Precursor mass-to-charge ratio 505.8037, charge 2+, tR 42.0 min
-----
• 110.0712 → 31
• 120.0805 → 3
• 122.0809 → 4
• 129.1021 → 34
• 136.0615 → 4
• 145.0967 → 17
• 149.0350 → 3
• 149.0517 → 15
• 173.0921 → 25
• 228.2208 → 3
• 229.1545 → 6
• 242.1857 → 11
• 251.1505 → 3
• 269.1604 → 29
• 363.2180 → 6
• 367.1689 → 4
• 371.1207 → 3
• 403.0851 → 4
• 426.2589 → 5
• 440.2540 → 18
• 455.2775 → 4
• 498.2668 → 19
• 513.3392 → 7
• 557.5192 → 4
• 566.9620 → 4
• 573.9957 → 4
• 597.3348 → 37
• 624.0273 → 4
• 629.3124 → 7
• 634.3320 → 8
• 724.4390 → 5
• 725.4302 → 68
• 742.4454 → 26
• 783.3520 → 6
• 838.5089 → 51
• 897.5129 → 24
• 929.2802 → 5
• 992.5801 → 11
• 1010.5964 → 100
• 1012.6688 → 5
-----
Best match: TAIKVTQHL
How sure: 99%
Other candidates: none found
Modified residues: none
Theoretical neutral mass: 1009.5920 Da
Share of listed intensity explained: 74%
Bonds covered: 7 of 8
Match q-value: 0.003
Protein's organism: Homo sapiens
Assigned peaks: 269.1604 is y2, 498.2668 is y4, 597.3348 is y5, 725.4302 is y6, 363.2180 is y6++, 838.5089 is y7, 455.2775 is y8++, 173.0921 is b2, 513.3392 is b5, 742.4454 is b7, 440.2540 is b8++, 251.1505 is y2-H2O, 724.4390 is b7-H2O, 145.0967 is a2, 1010.5964 is precursor, 242.1857 is int. IK, 367.1689 is int. TQH, 110.0712 is immonium H

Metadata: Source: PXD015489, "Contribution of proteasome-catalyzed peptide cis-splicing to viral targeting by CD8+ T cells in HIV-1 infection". The sample was obtained from Homo sapiens. Experimental condition: strain: CD4.221 HLA-C*03:03 transfectant; material: B cell line cells; treatment: HIV-1 NL4-3 infection; extract: HLA class I-bound peptides (W6/32 immunoprecipitation). Which protease was used? None; the peptides were measured undigested. MS used: Orbitrap Fusion Lumos.